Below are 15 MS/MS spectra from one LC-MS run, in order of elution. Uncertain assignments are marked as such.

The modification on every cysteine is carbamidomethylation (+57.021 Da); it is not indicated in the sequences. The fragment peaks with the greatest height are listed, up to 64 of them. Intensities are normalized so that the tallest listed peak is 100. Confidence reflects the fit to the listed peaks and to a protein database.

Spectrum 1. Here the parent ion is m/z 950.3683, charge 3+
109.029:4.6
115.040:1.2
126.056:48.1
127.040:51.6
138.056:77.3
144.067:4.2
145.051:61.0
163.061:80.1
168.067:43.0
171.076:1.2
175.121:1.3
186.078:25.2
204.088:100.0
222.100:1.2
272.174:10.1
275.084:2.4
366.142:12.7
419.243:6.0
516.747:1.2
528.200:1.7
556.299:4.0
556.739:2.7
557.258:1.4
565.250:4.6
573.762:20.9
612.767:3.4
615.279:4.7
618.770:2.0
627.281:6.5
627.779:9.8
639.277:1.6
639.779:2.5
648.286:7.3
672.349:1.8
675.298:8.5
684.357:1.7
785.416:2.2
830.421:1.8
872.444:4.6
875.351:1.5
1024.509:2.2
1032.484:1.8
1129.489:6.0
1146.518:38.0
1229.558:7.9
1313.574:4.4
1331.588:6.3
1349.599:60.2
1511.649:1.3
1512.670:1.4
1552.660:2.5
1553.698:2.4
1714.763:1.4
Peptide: N[+1702.5813]CSTQHFPR
Confidence in the match: highly likely, 90%
Monoisotopic mass: 2848.0850 Da; Mass error: -0.7 ppm
Peak identities: {"y1+": 175.121, "y2+": 272.174, "y3+": 419.243, "y4+": 556.299, "y5+": 684.357, "y6+": 785.416, "y7+": 872.444, "y8+": 1032.484, "y8++": 516.747, "b2+": 275.084, "b7+": 875.351, "HexNAc fragment": 138.056, "HexNAc fragment": 144.067, "HexNAc-2H2O": 168.067, "HexNAc-H2O": 186.078, "HexNAc": 204.088, "HexHexNAc": 366.142, "Hex2HexNAc": 528.200, "Y0++": 573.762, "Y1++": 675.298, "Y0+": 1146.518, "Y1+": 1349.599, "Y2+": 1552.660}

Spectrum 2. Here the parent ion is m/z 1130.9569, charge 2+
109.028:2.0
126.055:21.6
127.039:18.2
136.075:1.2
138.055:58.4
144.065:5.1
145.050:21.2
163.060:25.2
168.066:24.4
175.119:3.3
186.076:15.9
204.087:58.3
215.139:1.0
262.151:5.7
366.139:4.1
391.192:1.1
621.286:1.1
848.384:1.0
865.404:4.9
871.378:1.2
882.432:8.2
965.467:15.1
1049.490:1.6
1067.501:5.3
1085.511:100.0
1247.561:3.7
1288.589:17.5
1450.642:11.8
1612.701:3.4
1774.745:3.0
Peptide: LTYN[+1378.4757]ESR
Confidence in the match: highly likely, 90%
Monoisotopic mass: 2259.9000 Da; Mass error: -0.3 ppm
Peak identities: {"y1+": 175.119, "y2+": 262.151, "y3+": 391.192, "b2+": 215.139, "b5+": 621.286, "HexNAc fragment": 138.055, "HexNAc fragment": 144.065, "HexNAc-2H2O": 168.066, "HexNAc-H2O": 186.076, "HexNAc": 204.087, "HexHexNAc": 366.139, "Y0+": 882.432, "Y1+": 1085.511, "Y2+": 1288.589, "Y3+": 1450.642, "Y4+": 1612.701, "Y5+": 1774.745, "immonium Y": 136.075}

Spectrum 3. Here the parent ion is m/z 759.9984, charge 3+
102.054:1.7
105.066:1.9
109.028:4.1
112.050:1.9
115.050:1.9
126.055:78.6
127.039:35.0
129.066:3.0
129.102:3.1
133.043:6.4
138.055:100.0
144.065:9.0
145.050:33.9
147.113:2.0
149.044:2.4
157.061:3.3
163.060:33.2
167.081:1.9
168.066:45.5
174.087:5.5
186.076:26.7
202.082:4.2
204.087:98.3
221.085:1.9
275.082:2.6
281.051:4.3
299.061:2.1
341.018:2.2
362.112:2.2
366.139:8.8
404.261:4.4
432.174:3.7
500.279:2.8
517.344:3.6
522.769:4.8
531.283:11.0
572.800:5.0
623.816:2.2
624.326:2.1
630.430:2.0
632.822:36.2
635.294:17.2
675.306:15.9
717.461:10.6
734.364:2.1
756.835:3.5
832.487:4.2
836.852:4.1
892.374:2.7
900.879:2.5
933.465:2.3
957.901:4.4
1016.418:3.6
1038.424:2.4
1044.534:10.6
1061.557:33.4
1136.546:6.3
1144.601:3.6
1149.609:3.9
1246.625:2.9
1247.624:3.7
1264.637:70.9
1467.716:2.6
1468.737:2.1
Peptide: DN[+1216.4229]DSLITRK
Confidence in the match: highly likely, 90%
Monoisotopic mass: 2276.9742 Da; Mass error: -0.3 ppm
Peak identities: {"y1+": 147.113, "y3+": 404.261, "y4+": 517.344, "y5+": 630.430, "y6+": 717.461, "y7+": 832.487, "y1-H2O+": 129.102, "a2+": 202.082, "HexNAc fragment": 138.055, "HexNAc fragment": 144.065, "HexNAc-2H2O": 168.066, "HexNAc-H2O": 186.076, "HexNAc": 204.087, "HexHexNAc": 366.139, "Y0++": 531.283, "Y1++": 632.822, "Y2++": 734.364, "Y0+": 1061.557, "Y1+": 1264.637, "Y2+": 1467.716}

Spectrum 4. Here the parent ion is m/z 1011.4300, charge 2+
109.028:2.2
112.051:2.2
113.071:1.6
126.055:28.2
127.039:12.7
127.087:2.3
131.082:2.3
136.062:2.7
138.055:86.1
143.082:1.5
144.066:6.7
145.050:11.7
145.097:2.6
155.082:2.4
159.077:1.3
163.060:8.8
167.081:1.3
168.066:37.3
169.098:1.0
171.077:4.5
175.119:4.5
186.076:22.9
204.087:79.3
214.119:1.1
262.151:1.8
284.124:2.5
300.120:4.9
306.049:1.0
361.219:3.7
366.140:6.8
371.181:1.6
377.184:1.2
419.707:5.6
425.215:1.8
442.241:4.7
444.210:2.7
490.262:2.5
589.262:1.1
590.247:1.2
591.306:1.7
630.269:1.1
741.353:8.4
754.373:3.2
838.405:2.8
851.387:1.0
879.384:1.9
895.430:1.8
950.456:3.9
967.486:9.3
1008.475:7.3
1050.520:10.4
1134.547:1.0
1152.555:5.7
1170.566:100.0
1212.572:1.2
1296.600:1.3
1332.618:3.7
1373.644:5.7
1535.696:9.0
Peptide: VN[+1054.3700]YTEVSR
Confidence in the match: highly likely, 90%
Monoisotopic mass: 2020.8471 Da; Mass error: -0.8 ppm
Peak identities: {"y1+": 175.119, "y2+": 262.151, "y3+": 361.219, "y4+": 490.262, "y5+": 591.306, "y6+": 754.373, "b2+": 214.119, "b3+": 377.184, "y7-NH3+": 851.387, "b5-H2O+": 589.262, "b5-NH3+": 590.247, "HexNAc fragment": 138.055, "HexNAc fragment": 144.066, "HexNAc-2H2O": 168.066, "HexNAc-H2O": 186.076, "HexNAc": 204.087, "HexHexNAc": 366.140, "Y0+": 967.486, "Y1+": 1170.566, "Y2+": 1373.644, "Y3+": 1535.696}

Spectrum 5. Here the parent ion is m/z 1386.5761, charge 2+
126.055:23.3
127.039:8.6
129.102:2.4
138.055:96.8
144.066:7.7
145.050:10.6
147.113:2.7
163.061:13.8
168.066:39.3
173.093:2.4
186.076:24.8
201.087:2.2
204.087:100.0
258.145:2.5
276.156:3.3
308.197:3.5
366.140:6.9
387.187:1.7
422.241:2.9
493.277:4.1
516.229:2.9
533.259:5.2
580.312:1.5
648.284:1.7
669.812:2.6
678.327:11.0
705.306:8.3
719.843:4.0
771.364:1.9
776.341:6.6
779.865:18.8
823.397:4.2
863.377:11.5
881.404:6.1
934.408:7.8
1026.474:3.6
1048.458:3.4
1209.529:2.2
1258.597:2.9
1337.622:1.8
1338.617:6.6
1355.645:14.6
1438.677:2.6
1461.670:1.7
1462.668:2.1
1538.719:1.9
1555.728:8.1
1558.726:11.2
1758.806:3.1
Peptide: AEPPLN[+1216.4229]ASAGDQEEK
Confidence in the match: highly likely, 90%
Monoisotopic mass: 2771.1390 Da; Mass error: -0.5 ppm
Peak identities: {"y1+": 147.113, "y2+": 276.156, "y4+": 533.259, "y5+": 648.284, "y6+": 705.306, "y7+": 776.341, "y8+": 863.377, "y9+": 934.408, "y10+": 1048.458, "y12+": 1258.597, "y13+": 1355.645, "y13++": 678.327, "b2+": 201.087, "y1-H2O+": 129.102, "y2-H2O+": 258.145, "y3-H2O+": 387.187, "y4-NH3+": 516.229, "y13-H2O+": 1337.622, "y13-NH3+": 1338.617, "y13-NH3++": 669.812, "a2+": 173.093, "HexNAc fragment": 138.055, "HexNAc fragment": 144.066, "HexNAc-2H2O": 168.066, "HexNAc-H2O": 186.076, "HexNAc": 204.087, "HexHexNAc": 366.140, "Y0+": 1555.728, "Y1+": 1758.806, "int. PPL": 308.197, "int. PPLN": 422.241, "int. PPLNA": 493.277, "int. PPLNAS": 580.312}

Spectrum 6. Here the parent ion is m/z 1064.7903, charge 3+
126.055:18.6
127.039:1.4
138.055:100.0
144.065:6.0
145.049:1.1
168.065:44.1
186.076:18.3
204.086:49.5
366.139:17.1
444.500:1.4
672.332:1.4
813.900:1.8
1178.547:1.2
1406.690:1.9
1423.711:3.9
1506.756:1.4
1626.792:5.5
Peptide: no reliable match

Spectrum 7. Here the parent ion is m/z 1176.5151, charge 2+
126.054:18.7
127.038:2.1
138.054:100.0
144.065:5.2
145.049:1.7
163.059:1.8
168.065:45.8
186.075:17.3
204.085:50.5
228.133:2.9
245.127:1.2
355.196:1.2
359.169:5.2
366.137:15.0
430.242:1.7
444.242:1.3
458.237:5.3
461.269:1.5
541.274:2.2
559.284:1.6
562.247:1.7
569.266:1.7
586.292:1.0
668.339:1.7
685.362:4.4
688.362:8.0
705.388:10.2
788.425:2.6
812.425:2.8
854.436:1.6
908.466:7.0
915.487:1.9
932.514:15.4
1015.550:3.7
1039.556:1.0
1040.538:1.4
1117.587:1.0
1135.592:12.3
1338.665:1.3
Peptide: VQPFN[+1419.5022]VTK
Confidence in the match: highly likely, 90%
Monoisotopic mass: 2351.0150 Da; Mass error: +0.3 ppm
Peak identities: {"y4+": 461.269, "y6+": 705.388, "b2+": 228.133, "b5+": 586.292, "b6+": 685.362, "y4-NH3+": 444.242, "y6-NH3+": 688.362, "b5-NH3+": 569.266, "b6-NH3+": 668.339, "HexNAc fragment": 138.054, "HexNAc fragment": 144.065, "HexNAc-2H2O": 168.065, "HexNAc-H2O": 186.075, "HexNAc": 204.085, "HexHexNAc": 366.137, "Y0+": 932.514, "Y1+": 1135.592, "Y2+": 1338.665, "int. PF": 245.127, "int. PFN": 359.169, "int. PFNV": 458.237, "int. PFNVT": 559.284}

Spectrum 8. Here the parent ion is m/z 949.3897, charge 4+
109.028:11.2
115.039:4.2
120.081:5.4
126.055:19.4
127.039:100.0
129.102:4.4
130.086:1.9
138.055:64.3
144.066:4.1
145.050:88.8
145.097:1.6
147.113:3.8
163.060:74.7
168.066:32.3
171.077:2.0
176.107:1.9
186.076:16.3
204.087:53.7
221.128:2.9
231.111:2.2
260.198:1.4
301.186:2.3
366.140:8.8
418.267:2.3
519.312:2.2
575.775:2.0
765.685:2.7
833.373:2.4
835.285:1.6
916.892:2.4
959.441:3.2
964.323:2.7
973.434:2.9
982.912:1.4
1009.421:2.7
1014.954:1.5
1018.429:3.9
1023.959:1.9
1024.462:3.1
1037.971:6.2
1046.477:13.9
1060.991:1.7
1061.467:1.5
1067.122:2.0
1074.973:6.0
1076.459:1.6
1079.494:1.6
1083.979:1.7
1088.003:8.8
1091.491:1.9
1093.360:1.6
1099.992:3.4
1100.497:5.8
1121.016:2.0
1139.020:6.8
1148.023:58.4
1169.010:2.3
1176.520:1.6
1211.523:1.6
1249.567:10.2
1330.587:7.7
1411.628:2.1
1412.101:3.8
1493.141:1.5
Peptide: FTECCHEERPLN[+1702.5813]TSALK
Confidence in the match: highly likely, 90%
Monoisotopic mass: 3793.5327 Da; Mass error: -0.8 ppm
Peak identities: {"y1+": 147.113, "y2+": 260.198, "y4+": 418.267, "y5+": 519.312, "b6+": 835.285, "b7+": 964.323, "b8+": 1093.360, "b15++": 916.892, "b16++": 973.434, "y1-H2O+": 129.102, "y1-NH3+": 130.086, "b2-H2O+": 231.111, "a2+": 221.128, "HexNAc fragment": 138.055, "HexNAc fragment": 144.066, "HexNAc-2H2O": 168.066, "HexNAc-H2O": 186.076, "HexNAc": 204.087, "HexHexNAc": 366.140, "Y1+++": 765.685, "Y2+++": 833.373, "Y0++": 1046.477, "Y1++": 1148.023, "Y2++": 1249.567, "Y3++": 1330.587, "Y4++": 1411.628, "immonium F": 120.081}

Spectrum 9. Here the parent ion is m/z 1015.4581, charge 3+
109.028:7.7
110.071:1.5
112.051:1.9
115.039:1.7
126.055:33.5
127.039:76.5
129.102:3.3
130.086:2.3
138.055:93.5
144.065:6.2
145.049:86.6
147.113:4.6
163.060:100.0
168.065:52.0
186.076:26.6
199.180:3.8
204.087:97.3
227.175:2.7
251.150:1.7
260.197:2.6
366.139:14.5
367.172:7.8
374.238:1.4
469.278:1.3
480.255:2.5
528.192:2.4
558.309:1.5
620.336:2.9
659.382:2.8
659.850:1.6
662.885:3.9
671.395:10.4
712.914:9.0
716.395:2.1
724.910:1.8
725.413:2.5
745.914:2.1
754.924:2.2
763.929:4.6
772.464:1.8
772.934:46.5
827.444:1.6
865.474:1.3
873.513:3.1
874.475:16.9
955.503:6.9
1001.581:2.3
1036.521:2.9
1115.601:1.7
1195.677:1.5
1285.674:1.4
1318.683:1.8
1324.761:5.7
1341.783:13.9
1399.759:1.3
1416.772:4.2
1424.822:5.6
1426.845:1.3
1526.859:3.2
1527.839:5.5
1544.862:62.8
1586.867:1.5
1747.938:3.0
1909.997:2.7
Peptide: LLN[+1702.5813]QTLRENLK
Confidence in the match: highly likely, 90%
Monoisotopic mass: 3043.3589 Da; Mass error: -2.1 ppm
Peak identities: {"y1+": 147.113, "y2+": 260.197, "y3+": 374.238, "y5+": 659.382, "y6+": 772.464, "y7+": 873.513, "y8+": 1001.581, "y9+": 1115.601, "y9++": 558.309, "b2+": 227.175, "b4+": 469.278, "b10+": 1195.677, "y1-H2O+": 129.102, "y1-NH3+": 130.086, "a2+": 199.180, "HexNAc fragment": 138.055, "HexNAc fragment": 144.065, "HexNAc-2H2O": 168.065, "HexNAc-H2O": 186.076, "HexNAc": 204.087, "HexHexNAc": 366.139, "Hex2HexNAc": 528.192, "Y0++": 671.395, "Y1++": 772.934, "Y2++": 874.475, "Y3++": 955.503, "Y4++": 1036.521, "Y0+": 1341.783, "Y1+": 1544.862, "Y2+": 1747.938, "Y3+": 1909.997}

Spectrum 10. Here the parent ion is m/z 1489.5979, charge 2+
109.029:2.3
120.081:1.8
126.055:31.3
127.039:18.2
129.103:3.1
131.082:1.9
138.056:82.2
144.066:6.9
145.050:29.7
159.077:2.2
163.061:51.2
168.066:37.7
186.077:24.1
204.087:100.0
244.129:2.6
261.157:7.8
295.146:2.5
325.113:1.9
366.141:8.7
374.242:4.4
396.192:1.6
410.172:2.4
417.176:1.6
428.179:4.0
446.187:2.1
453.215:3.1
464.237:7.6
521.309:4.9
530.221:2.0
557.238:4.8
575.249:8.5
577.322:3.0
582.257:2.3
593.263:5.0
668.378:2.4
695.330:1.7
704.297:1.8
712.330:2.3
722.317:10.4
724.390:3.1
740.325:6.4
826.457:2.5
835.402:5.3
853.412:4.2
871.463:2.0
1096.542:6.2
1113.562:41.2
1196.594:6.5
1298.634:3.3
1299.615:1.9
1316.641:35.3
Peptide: SAEGTFFIN[+1864.6342]K
Confidence in the match: highly likely, 90%
Monoisotopic mass: 2977.1844 Da; Mass error: -1.1 ppm
Peak identities: {"y2+": 261.157, "y3+": 374.242, "y4+": 521.309, "y5+": 668.378, "y7+": 826.457, "b2+": 159.077, "b5+": 446.187, "b6+": 593.263, "b7+": 740.325, "b8+": 853.412, "y1-H2O+": 129.103, "y2-NH3+": 244.129, "b5-H2O+": 428.179, "b6-H2O+": 575.249, "b7-H2O+": 722.317, "b8-H2O+": 835.402, "a2+": 131.082, "a7+": 712.330, "HexNAc fragment": 138.056, "HexNAc fragment": 144.066, "HexNAc-2H2O": 168.066, "HexNAc-H2O": 186.077, "HexNAc": 204.087, "HexHexNAc": 366.141, "Y0+": 1113.562, "Y1+": 1316.641, "int. FF": 295.146, "int. TFF": 396.192, "int. GTFF": 453.215, "immonium F": 120.081}

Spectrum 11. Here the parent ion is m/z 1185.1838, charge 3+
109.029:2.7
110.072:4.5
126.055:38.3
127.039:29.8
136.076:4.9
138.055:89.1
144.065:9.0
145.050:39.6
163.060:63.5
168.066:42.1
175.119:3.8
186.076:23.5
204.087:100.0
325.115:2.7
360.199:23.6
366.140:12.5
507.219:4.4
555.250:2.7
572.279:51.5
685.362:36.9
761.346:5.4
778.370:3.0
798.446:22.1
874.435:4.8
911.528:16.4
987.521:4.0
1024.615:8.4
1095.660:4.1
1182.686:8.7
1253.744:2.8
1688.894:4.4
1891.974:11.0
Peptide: YTGN[+1864.6342]ASALLILPDQGR
Confidence in the match: highly likely, 90%
Monoisotopic mass: 3552.5235 Da; Mass error: +1.7 ppm
Peak identities: {"y1+": 175.119, "y3+": 360.199, "y5+": 572.279, "y6+": 685.362, "y7+": 798.446, "y8+": 911.528, "y9+": 1024.615, "y10+": 1095.660, "y11+": 1182.686, "b5+": 507.219, "b8+": 778.370, "y5-NH3+": 555.250, "b8-NH3+": 761.346, "b9-NH3+": 874.435, "b10-NH3+": 987.521, "HexNAc fragment": 138.055, "HexNAc fragment": 144.065, "HexNAc-2H2O": 168.066, "HexNAc-H2O": 186.076, "HexNAc": 204.087, "HexHexNAc": 366.140, "Y0+": 1688.894, "Y1+": 1891.974, "immonium Y": 136.076}

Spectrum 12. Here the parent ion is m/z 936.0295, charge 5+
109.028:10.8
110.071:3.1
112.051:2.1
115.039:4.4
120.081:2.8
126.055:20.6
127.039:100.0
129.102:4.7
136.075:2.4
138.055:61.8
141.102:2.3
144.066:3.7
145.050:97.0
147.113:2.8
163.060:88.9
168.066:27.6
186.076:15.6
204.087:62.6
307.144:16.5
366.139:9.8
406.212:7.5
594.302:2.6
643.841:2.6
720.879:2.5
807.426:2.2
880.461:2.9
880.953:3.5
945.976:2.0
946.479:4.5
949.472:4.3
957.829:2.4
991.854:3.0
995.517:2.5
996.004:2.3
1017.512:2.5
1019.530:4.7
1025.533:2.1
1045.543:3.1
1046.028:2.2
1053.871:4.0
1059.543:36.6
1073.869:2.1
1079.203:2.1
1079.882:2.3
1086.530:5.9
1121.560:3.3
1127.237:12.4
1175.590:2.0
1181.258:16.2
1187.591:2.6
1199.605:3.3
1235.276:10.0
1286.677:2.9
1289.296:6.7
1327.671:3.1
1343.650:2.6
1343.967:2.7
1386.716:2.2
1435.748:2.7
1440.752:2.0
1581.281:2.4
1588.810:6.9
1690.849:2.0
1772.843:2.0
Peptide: APPRN[+1702.5813]YSVVVMFTALQLHRQCVVCK
Confidence in the match: highly likely, 90%
Monoisotopic mass: 4675.1113 Da; Mass error: -0.0 ppm
Peak identities: {"y1+": 147.113, "y2+": 307.144, "y3+": 406.212, "y7+": 949.472, "y8+": 1086.530, "y9+": 1199.605, "y10+": 1327.671, "y11+": 1440.752, "y11++": 720.879, "y14++": 880.461, "y15++": 945.976, "y16++": 995.517, "y1-H2O+": 129.102, "a2+": 141.102, "HexNAc fragment": 138.055, "HexNAc fragment": 144.066, "HexNAc-2H2O": 168.066, "HexNAc-H2O": 186.076, "HexNAc": 204.087, "HexHexNAc": 366.139, "Y0+++": 991.854, "Y1+++": 1059.543, "Y2+++": 1127.237, "Y3+++": 1181.258, "Y4+++": 1235.276, "Y5+++": 1289.296, "Y1++": 1588.810, "immonium H": 110.071, "immonium F": 120.081, "immonium Y": 136.075, "y15++ isotope": 946.479}

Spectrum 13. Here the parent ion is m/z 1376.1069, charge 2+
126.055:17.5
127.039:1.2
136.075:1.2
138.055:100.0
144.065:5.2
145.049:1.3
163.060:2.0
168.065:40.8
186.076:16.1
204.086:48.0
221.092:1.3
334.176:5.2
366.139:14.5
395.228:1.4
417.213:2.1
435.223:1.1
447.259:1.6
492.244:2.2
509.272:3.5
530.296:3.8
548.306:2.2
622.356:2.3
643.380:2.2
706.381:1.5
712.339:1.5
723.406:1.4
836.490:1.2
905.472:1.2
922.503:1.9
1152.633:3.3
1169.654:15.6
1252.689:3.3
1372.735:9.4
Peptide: GYLLTLN[+1581.5551]FTK
Confidence in the match: highly likely, 90%
Monoisotopic mass: 2750.2043 Da; Mass error: -1.8 ppm
Peak identities: {"y3+": 395.228, "y4+": 509.272, "y5+": 622.356, "y6+": 723.406, "y7+": 836.490, "b2+": 221.092, "b3+": 334.176, "b4+": 447.259, "b5+": 548.306, "b8+": 922.503, "y4-NH3+": 492.244, "y6-NH3+": 706.381, "b5-H2O+": 530.296, "b6-H2O+": 643.380, "b8-NH3+": 905.472, "HexNAc fragment": 138.055, "HexNAc fragment": 144.065, "HexNAc-2H2O": 168.065, "HexNAc-H2O": 186.076, "HexNAc": 204.086, "HexHexNAc": 366.139, "Y0+": 1169.654, "Y1+": 1372.735, "immonium Y": 136.075}

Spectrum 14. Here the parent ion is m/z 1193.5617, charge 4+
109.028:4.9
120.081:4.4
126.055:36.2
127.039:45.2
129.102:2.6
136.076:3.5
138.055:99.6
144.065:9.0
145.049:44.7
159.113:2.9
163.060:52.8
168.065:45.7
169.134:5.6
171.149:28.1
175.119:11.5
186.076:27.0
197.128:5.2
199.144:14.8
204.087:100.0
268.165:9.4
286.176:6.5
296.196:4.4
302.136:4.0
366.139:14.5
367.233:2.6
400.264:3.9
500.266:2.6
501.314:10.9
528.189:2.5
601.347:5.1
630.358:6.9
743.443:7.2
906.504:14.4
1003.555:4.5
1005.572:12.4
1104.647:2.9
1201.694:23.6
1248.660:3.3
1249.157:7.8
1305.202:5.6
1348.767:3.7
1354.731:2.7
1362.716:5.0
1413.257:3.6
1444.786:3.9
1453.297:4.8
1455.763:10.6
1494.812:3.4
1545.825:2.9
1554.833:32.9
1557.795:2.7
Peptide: VVSVDISFRPLN[+1864.6342]ETFPVVYIETPKR selected as M+1
Confidence in the match: highly likely, 90%
Monoisotopic mass: 4769.2091 Da
Peak identities: {"y1+": 175.119, "y3+": 400.264, "y4+": 501.314, "y5+": 630.358, "y6+": 743.443, "y7+": 906.504, "y8+": 1005.572, "y9+": 1104.647, "y10+": 1201.694, "y10++": 601.347, "y11+": 1348.767, "b2+": 199.144, "b3+": 286.176, "b5+": 500.266, "b9+": 1003.555, "b3-H2O+": 268.165, "b4-H2O+": 367.233, "a2+": 171.149, "HexNAc fragment": 138.055, "HexNAc fragment": 144.065, "HexNAc-2H2O": 168.065, "HexNAc-H2O": 186.076, "HexNAc": 204.087, "HexHexNAc": 366.139, "Hex2HexNAc": 528.189, "Y0++": 1453.297, "Y1++": 1554.833, "int. PV-CO": 169.134, "int. PV": 197.128, "int. PVV": 296.196, "int. SVD": 302.136, "immonium F": 120.081, "immonium Y": 136.076}

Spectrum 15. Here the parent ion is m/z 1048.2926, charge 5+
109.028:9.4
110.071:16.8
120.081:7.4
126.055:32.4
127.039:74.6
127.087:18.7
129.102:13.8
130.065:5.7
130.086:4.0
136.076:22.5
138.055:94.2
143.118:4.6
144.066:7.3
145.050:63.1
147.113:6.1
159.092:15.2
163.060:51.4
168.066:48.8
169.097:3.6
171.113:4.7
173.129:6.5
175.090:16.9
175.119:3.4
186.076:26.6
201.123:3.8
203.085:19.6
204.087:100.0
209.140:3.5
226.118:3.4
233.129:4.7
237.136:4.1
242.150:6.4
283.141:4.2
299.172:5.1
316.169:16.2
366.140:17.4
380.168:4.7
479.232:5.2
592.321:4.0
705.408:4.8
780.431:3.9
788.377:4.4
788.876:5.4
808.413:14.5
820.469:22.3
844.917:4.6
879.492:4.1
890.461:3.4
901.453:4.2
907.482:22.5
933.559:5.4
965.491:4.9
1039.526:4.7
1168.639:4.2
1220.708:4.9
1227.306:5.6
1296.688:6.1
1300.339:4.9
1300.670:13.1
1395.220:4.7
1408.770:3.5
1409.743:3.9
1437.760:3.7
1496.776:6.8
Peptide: unidentified

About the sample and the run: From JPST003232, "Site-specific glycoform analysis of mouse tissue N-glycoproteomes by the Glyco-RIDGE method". The sample under study is from Mus musculus. The study maps site-specific N-glycoforms across six mouse tissues (kidney, liver, pancreas, spleen, stomach, testis) to compare glycan heterogeneity between tissues. It uses an MS1-based glycopeptide detection method (Glyco-RIDGE). Glycopeptides were desialylated and some were fractionated on reversed-phase (ODS) before LC-MS. Recorded for this sample: material: liver. Proteolysis was carried out with trypsin. MS used: LTQ Orbitrap Velos.